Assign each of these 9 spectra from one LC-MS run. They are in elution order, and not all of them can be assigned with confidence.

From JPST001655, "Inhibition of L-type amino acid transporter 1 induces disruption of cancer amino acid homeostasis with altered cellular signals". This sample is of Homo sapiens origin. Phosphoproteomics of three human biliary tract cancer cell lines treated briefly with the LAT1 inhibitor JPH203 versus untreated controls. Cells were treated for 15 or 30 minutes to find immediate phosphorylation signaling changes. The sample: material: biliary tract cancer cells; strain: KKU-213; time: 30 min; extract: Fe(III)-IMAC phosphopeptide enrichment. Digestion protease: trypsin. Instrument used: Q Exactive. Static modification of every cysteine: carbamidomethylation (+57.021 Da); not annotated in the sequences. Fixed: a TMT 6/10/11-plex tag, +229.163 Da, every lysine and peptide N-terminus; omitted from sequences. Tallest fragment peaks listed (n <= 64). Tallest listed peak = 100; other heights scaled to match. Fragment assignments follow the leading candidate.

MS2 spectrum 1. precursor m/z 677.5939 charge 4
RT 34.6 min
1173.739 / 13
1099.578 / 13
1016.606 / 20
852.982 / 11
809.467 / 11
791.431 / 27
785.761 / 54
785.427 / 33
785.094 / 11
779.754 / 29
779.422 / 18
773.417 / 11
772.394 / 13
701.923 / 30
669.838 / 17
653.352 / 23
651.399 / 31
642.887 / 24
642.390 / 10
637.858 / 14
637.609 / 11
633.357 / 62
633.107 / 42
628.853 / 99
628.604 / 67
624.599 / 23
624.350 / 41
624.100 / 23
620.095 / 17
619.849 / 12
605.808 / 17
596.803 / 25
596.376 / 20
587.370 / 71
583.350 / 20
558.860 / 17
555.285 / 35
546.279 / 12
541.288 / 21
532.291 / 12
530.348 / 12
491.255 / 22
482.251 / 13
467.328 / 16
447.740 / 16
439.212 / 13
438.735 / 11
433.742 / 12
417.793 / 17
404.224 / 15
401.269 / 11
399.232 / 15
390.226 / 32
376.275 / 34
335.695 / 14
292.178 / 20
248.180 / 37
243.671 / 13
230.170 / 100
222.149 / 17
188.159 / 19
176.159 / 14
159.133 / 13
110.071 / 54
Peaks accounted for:
376.275  y1 +K
417.793  y3^2 +TK
467.328  y4^2 +V
222.149  b2^2 +GR
530.348  y6-H3PO4^2
558.860  y7-H3PO4^2
1173.739  y8-H3PO4
587.370  y8-H3PO4^2
651.399  y9-H3PO4^2
701.923  y10-H3PO4^2
809.467  y12-H3PO4^2
852.982  y13-H3PO4^2
583.350  b4-H3PO4
292.178  b4-H3PO4^2
335.695  b5-H3PO4^2
404.224  b6-H3PO4^2
447.740  b7-H3PO4^2
491.255  b8-H3PO4^2
555.285  b9-H3PO4^2
605.808  b10-H3PO4^2
669.838  b11-H3PO4^2
110.071  imm(H)
230.170  tag ion
Match: GRAS[+79.9663]SHSSQTQGGGS[+79.9663]VTKK [0.90]; GRASS[+79.9663]HSSQTQGGGS[+79.9663]VTKK [0.05]
Calculated monoisotopic mass: 2706.3460 Da
Matched intensity: 38%
Source protein: Prelamin-A/C (LMNA, P02545)
Protein's organism: Homo sapiens

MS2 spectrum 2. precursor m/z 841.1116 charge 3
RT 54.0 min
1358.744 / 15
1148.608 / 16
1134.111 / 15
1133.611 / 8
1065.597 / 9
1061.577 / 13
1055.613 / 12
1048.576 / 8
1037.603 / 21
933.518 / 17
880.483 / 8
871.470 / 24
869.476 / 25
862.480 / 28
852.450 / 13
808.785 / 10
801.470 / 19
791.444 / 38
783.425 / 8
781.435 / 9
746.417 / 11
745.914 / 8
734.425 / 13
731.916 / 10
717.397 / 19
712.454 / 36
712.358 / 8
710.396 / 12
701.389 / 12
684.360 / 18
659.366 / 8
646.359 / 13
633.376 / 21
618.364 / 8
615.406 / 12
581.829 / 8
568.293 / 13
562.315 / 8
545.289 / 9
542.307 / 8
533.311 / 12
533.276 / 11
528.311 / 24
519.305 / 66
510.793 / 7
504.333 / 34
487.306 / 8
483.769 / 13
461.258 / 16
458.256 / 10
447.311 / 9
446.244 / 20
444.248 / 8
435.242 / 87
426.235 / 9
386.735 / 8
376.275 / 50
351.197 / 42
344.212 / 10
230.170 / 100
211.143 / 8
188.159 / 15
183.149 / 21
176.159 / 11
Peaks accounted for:
376.275  y1 +K
504.333  y2 +Q
633.376  y3 +E
734.425  y4 +T
791.444  y5 +G
862.480  y6 +A
933.518  y7 +A
1061.577  y9 +GA
1148.608  y10 +S
1358.744  y12 +PL
344.212  b1 +N
458.256  b2 +N
545.289  b3 +S
701.389  b4 +R
351.197  b4^2
487.306  y2-NH3
717.397  y4-NH3
684.360  b4-NH3
783.425  b5-NH3
869.476  b6-H3PO4
435.242  b6-H3PO4^2
483.769  b7-H3PO4^2
1065.597  b8-H3PO4
581.829  b9-H3PO4^2
710.396  b12-H3PO4^2
745.914  b13-H3PO4^2
781.435  b14-H3PO4^2
183.149  int. PL-CO
211.143  int. PL
426.235  int. PLSGA
230.170  tag ion
746.417  b13-H3PO4^2 13C
Match: NNSRVS[+79.9663]PVPLSGAAAGTEQK [0.99]
Calculated monoisotopic mass: 2520.3103 Da
Matched intensity: 60%
Source protein: Zinc finger protein 462 (ZNF462, Q96JM2)
Protein's organism: Homo sapiens

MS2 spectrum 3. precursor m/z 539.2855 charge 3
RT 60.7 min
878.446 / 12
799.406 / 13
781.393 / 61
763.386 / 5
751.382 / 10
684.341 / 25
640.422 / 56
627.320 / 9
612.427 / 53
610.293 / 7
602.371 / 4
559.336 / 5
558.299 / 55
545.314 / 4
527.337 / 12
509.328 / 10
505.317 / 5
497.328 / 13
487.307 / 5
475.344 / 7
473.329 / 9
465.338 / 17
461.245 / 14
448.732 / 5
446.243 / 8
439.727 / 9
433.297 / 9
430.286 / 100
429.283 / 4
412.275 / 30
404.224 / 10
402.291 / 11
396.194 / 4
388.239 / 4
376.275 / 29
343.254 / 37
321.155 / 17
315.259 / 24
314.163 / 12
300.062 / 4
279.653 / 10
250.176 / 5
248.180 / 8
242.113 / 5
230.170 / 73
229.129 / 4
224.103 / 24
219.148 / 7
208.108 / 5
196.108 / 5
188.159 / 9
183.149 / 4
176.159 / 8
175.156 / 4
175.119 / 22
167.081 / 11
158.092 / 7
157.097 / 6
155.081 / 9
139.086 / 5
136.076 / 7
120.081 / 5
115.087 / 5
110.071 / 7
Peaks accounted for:
175.119  y1 +R
404.224  y4 +SAA
461.245  y5 +G
558.299  y6 +P
279.653  y6^2
396.194  y12^3
343.254  b1 +L
430.286  b2 +S
527.337  b3 +P
640.422  b4 +L
158.092  y1-NH3
229.129  y2-NH3
627.320  y7-H3PO4
314.163  y7-H3PO4^2
684.341  y8-H3PO4
781.393  y9-H3PO4
878.446  y10-H3PO4
439.727  y10-H3PO4^2
412.275  b2-H2O
509.328  b3-H2O
315.259  a1
402.291  a2
612.427  a4
155.081  int. PG
224.103  int. PGS-H2O
242.113  int. PGS
230.170  tag ion
Match: LSPLPPGS[+79.9663]PGSAAR [0.99]
Calculated monoisotopic mass: 1614.8334 Da
Matched intensity: 71%
Source protein: Zinc finger protein AEBP2 (AEBP2, Q6ZN18)
Protein's organism: Homo sapiens

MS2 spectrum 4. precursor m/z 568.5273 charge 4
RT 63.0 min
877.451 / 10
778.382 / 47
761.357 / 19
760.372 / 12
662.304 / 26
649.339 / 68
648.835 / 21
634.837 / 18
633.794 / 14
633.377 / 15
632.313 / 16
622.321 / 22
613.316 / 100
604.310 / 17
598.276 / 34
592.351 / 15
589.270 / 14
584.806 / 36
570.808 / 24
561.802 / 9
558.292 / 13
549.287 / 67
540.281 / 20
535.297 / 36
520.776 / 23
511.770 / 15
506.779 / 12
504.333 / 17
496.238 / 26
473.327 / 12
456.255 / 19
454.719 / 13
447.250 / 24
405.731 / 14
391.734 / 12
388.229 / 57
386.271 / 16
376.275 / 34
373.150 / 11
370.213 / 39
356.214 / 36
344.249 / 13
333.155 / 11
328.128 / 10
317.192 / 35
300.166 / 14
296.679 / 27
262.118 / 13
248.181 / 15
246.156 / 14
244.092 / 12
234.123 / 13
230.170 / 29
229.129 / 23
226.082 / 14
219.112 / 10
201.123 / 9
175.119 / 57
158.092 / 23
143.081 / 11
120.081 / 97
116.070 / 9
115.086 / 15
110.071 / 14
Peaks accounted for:
175.119  y1 +R
246.156  y2 +A
317.192  y3 +A
388.229  y4 +A
535.297  y5 +F
649.339  y6 +N
778.382  y7 +E
877.451  y8 +V
386.271  b1 +R
454.719  b5^2
598.276  b8^2 +TEG
633.794  b9^2 +A
662.304  b10^2 +G
158.092  y1-NH3
229.129  y2-NH3
300.166  y3-NH3
632.313  y6-NH3
760.372  y7-H2O
761.357  y7-NH3
592.351  b3-H3PO4
296.679  b3-H3PO4^2
370.213  b4-H3PO4^2
405.731  b5-H3PO4^2
456.255  b6-H3PO4^2
496.238  b6-H2O^2
520.776  b7-H3PO4^2
549.287  b8-H3PO4^2
589.270  b8-H2O^2
584.806  b9-H3PO4^2
613.316  b10-H3PO4^2
648.835  b11-H3PO4^2
115.086  int. AA-CO
143.081  int. AA
219.112  int. FA
226.082  int. EN-H2O
234.123  int. NF-CO
244.092  int. EN
262.118  int. NF
333.155  int. NFA
110.071  imm(H)
120.081  imm(F)
230.170  tag ion
Match: RHS[+79.9663]FATEGAGAVENFAAAR [0.99]
Calculated monoisotopic mass: 2270.0796 Da
Matched intensity: 76%
Source protein: Protein FAM83H (FAM83H, Q6ZRV2)
Protein's organism: Homo sapiens

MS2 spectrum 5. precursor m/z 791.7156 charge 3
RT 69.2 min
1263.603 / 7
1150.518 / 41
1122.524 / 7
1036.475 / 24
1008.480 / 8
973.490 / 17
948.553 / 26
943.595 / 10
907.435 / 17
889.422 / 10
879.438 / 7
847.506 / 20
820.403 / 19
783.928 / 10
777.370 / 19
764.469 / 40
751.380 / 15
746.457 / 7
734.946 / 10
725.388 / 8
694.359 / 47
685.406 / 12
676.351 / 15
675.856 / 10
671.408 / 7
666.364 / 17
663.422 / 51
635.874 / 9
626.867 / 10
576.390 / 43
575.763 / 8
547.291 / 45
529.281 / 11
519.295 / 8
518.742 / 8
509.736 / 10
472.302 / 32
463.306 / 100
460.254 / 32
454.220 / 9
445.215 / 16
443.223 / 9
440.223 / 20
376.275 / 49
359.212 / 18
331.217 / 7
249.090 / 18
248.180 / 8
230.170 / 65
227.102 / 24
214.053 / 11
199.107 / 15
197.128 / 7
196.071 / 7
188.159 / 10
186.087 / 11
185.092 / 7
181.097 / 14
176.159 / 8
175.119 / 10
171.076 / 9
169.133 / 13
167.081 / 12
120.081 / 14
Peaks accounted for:
376.275  y1 +K
463.306  y2 +S
576.390  y3 +L
663.422  y4 +S
764.469  y5 +T
359.212  b1 +E
547.291  b3 +TS
694.359  b4 +F
751.380  b5 +G
746.457  y5-H2O
847.506  y6-CH4SO
948.553  y7-CH4SO
675.856  y10-H2O^2
529.281  b3-H2O
676.351  b4-H2O
820.403  b6-H3PO4
907.435  b7-H3PO4
1036.475  b8-H3PO4
1150.518  b9-H3PO4
1263.603  b10-H3PO4
331.217  a1
519.295  a3
666.364  a4
249.090  int. TM[+15.9949]
120.081  imm(F)
230.170  tag ion
Match: ETSFGS[+79.9663]SENITM[+15.9949]TSLSK [0.70]; ETSFGSS[+79.9663]ENITM[+15.9949]TSLSK [0.30]
Source protein: Synergin gamma (SYNRG, Q9UMZ2)
Protein's organism: Homo sapiens

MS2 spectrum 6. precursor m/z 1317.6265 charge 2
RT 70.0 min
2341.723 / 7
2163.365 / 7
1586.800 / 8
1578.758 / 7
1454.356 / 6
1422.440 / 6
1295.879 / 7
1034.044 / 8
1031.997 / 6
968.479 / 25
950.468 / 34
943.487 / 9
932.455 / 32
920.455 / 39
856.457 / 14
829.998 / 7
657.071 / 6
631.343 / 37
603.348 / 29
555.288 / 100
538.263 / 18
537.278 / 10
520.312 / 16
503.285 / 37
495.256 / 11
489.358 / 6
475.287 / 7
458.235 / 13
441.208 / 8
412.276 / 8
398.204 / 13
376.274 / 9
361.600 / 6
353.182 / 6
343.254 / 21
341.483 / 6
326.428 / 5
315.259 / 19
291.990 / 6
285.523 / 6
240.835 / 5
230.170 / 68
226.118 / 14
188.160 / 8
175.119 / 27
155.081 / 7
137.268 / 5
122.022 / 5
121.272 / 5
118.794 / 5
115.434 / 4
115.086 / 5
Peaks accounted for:
175.119  y1 +R
458.235  y4 +PGE
555.288  y5 +P
343.254  b1 +L
503.285  b2 +C
631.343  b3 +Q
856.457  b5 +PQ
943.487  b6 +S
1586.800  b13
441.208  y4-NH3
537.278  y5-H2O
538.263  y5-NH3
950.468  y10-H3PO4
315.259  a1
475.287  a2
603.348  a3
155.081  int. PG
226.118  int. QP
230.170  tag ion
Match: LCQPQSTGSLLGDPAASS[+79.9663]PPGER [0.70]; LCQPQST[+79.9663]GSLLGDPAASSPPGER [0.05]; LCQPQSTGSLLGDPAAS[+79.9663]SPPGER [0.05]
Source protein: RNA polymerase II elongation factor ELL (ELL, P55199)
Protein's organism: Homo sapiens

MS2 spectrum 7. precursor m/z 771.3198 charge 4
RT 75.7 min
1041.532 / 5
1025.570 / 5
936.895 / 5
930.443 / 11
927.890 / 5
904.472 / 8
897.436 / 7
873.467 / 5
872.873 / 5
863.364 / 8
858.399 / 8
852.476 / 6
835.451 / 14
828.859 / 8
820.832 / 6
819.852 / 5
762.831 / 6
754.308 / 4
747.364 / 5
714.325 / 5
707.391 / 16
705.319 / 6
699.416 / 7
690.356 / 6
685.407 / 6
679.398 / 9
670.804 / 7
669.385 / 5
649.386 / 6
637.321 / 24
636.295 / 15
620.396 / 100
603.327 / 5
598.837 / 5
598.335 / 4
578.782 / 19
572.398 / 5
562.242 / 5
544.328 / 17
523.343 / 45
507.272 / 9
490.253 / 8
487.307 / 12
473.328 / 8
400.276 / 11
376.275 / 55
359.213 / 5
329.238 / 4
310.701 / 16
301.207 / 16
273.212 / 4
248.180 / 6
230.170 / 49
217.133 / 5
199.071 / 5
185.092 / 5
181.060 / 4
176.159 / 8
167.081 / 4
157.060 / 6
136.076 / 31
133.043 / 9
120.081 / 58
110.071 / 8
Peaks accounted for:
376.275  y1 +K
523.343  y2 +F
620.396  y3 +P
310.701  y3^2
301.207  b1 +A
400.276  b2 +V
487.307  b3 +S
544.328  b4 +G
707.391  b5 +Y
835.451  b6 +Q
904.472  b7-H3PO4
1041.532  b8-H3PO4
578.782  b9-H3PO4^2
636.295  b10-H3PO4^2
273.212  a1
679.398  a5
110.071  imm(H)
120.081  imm(F)
133.043  imm(C(cam))
136.076  imm(Y)
230.170  tag ion
Match: AVSGYQS[+79.9663]HDDSS[+79.9663]DNSECSFPFK [0.35]; AVSGYQS[+79.9663]HDDS[+79.9663]SDNSECSFPFK [0.30]; AVSGYQS[+79.9663]HDDSSDNS[+79.9663]ECSFPFK [0.15]; AVSGYQS[+79.9663]HDDSSDNSECS[+79.9663]FPFK [0.15]
Source protein: Zinc finger MYM-type protein 2 (ZMYM2, Q9UBW7)
Protein's organism: Homo sapiens

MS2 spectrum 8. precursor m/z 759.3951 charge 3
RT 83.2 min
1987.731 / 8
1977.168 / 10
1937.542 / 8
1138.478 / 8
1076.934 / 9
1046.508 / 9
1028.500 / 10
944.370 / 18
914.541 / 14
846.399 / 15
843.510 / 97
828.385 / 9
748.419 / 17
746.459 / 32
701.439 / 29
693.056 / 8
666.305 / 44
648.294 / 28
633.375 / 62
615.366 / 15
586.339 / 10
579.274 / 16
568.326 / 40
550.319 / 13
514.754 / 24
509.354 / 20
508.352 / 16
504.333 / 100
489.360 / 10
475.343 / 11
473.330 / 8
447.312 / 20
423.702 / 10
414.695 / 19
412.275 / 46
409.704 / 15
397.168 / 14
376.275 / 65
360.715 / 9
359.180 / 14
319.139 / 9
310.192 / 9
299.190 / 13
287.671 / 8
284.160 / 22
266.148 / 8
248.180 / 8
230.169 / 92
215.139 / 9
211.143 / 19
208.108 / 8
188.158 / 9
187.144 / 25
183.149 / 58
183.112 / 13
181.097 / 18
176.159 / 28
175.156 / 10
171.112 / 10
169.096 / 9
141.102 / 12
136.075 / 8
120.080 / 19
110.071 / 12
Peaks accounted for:
376.275  y1 +K
447.312  y2 +A
504.333  y3 +G
633.375  y4 +E
746.459  y5 +L
843.510  y6 +P
914.541  y7 +A
397.168  b1 +S[+79.9663]
615.366  y4-H2O
412.275  b2-H3PO4
579.274  b3-H3PO4
666.305  b4-H3PO4
944.370  b6-H2O
141.102  int. AP-CO
169.096  int. AP
183.149  int. PL-CO
187.144  int. TL-CO
211.143  int. PL
215.139  int. TL
230.169  tag ion
Match: S[+79.9663]LS[+79.9663]SPTVTLSAPLEGAK [0.55]; S[+79.9663]LSS[+79.9663]PTVTLSAPLEGAK [0.35]
Source protein: E3 ubiquitin-protein ligase NEDD4-like (NEDD4L, Q96PU5)
Protein's organism: Homo sapiens

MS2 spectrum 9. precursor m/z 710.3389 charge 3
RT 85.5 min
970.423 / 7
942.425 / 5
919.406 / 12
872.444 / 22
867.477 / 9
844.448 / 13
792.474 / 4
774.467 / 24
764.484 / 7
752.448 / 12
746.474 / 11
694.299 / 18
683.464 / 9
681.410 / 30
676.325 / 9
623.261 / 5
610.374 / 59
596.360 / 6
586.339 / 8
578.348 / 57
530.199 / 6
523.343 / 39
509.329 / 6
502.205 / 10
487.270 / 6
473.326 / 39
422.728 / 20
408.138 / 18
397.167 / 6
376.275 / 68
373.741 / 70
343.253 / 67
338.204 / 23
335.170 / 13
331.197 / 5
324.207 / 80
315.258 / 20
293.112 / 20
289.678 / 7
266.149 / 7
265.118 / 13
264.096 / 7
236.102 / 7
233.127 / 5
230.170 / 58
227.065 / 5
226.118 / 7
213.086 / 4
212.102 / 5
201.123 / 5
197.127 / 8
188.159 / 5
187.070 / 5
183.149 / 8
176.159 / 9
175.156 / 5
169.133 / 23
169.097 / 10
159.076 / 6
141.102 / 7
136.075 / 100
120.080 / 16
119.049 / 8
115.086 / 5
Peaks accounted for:
376.275  y1 +K
523.343  y2 +F
610.374  y3 +S
681.410  y4 +A
752.448  y5 +A
867.477  y6 +D
343.253  b1 +L
970.423  b6
509.329  b3-H3PO4
676.325  b4-H3PO4
872.444  b6-H3PO4
315.258  a1
942.425  a6
408.138  int. YED
120.080  imm(F)
136.075  imm(Y)
230.170  tag ion
Match: LPS[+79.9663]S[+79.9663]PVYEDAASFK [0.90]; LPSS[+79.9663]PVY[+79.9663]EDAASFK [0.05]
Calculated monoisotopic mass: 2127.9937 Da
Matched intensity: 46%
Source protein: Src substrate cortactin (CTTN, Q14247)
Protein's organism: Homo sapiens